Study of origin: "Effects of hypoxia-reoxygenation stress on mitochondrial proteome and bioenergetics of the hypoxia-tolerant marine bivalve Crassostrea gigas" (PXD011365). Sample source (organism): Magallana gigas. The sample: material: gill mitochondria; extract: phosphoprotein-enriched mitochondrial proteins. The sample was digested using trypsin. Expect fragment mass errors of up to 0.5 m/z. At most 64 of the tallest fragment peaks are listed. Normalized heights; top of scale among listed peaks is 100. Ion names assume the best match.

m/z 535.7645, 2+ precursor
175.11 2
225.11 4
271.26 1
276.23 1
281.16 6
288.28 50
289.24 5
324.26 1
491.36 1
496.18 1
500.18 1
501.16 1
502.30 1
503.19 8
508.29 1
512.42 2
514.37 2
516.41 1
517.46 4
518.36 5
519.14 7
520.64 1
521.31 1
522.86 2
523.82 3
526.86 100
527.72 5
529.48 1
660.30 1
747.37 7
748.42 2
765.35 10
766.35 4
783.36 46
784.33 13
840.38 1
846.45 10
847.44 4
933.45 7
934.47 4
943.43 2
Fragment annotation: y1+ 175.11, b2+ 225.11, y2+ 288.28, y4-H2O+ 514.37, prec-H2O++ 526.86, y6+ 747.37, y6+ 13C 748.42, b7-H2O+ 765.35, b7+ 783.36, b7+ 13C 784.33, y7+ 846.45, y7+ 13C 847.44, y8+ 933.45, y8+ 13C 934.47
Proposed sequence: HSVSQEDIR
Confidence: 99%
Molecular formula: C43H71N15O17 | Monoisotopic mass: 1069.5152 Da | Intensity explained: 79% | Bond coverage: 5 of 8